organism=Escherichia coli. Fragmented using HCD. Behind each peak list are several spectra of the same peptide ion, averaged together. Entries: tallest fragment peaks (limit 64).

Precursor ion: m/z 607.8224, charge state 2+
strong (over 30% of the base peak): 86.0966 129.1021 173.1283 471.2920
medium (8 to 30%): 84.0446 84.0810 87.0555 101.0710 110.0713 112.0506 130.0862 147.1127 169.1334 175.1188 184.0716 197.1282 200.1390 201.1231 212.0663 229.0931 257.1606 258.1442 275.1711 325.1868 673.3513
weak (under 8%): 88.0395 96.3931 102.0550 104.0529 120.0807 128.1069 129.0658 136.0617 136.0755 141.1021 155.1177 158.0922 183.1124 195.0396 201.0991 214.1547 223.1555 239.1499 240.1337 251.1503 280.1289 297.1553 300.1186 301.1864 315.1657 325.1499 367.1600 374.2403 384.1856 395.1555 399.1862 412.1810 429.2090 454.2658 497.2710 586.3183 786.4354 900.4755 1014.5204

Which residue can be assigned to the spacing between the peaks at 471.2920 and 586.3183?
The peaks are 115.0263 apart, matching aspartate (D) with residue mass 115.0269.

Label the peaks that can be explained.
y1 +K: 147.1127
y2 +Q: 275.1711
y3 +V: 374.2403
y4 +P: 471.2920
y5 +D: 586.3183
y6 +S: 673.3513
y7 +I: 786.4354
y8 +N: 900.4755
y9 +N: 1014.5204
b2 +SI: 201.1231
b3 +N: 315.1657
b4 +N: 429.2090
y1-H2O: 129.1021
y1-NH3: 130.0862
y2-H2O: 257.1606
y2-NH3: 258.1442
y4-NH3: 454.2658
b2-H2O: 183.1124
b3-H2O: 297.1553
b4-NH3: 412.1810
a2: 173.1283
PV-CO internal: 169.1334
PV internal: 197.1282
NN-CO internal: 201.0991
NN internal: 229.0931
SDP internal: 300.1186
PVQ internal: 325.1868
SDPV internal: 399.1862
immonium Q-NH3: 84.0446
immonium K-NH3: 84.0810
immonium L/I: 86.0966
immonium N: 87.0555
immonium D: 88.0395
immonium Q: 101.0710

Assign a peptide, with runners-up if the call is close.
SINNISDPVQK
Match confidence: 99%

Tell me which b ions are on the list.
b2, b3 and b4.

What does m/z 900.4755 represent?
The ion at m/z 900.4755 is y8, corresponding to the last 8 residues (NISDPVQK), charge 1+.

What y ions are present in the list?
y1, y2, y3, y4, y5, y6, y7, y8 and y9.